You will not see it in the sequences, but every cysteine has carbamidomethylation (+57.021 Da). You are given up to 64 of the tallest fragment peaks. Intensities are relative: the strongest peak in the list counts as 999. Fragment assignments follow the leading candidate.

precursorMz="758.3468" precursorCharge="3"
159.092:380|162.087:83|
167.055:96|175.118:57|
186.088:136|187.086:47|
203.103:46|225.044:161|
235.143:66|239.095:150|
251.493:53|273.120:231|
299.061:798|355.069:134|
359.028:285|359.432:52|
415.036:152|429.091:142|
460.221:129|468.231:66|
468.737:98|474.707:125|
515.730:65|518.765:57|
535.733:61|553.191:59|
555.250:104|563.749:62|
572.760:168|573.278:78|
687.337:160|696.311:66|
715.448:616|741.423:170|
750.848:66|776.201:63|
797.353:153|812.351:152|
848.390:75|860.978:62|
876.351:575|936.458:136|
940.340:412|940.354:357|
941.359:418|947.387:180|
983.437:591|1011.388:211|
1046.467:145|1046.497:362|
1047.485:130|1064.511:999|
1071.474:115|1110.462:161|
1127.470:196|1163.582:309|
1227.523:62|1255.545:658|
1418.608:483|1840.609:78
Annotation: 175.118 y1; 940.354 y8; 1011.388 y9; 1110.462 y10; 936.458 b10; 468.737 b10^2+; 1064.511 b11; 1163.582 b12; 239.095 y4-NH3^2+; 876.351 y8-CH4SO; 947.387 y9-CH4SO; 1046.467 y10-CH4SO; 696.311 y13-NH3^2+; 848.390 b9-NH3; 460.221 b10-NH3^2+; 1046.497 b11-H2O; 1047.485 b11-NH3; 941.359 y8 isotope
Peptide: QALSHAEAGAQVVAPSDM[Oxidation]M[Oxidation]DGR (fairly high)
Formula: C91H149N29O35S2; Monoisotopic mass: 2272.0212 Da; Precursor error: -1.2 ppm; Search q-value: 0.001; Protein match: Delta-aminolevulinic acid dehydratase (hemB, Q59643); Protein's organism: Pseudomonas aeruginosa

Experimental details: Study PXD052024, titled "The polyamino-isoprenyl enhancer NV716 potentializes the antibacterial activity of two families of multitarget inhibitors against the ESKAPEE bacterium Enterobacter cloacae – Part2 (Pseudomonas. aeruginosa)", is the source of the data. The specimen is from Pseudomonas aeruginosa BWHPSA046. The peptides result from digestion with trypsin. The experiment used Q Exactive Plus as its mass spectrometer. The peak lists were processed by MaxQuant, which moves fragments of known charge to their 1+ m/z.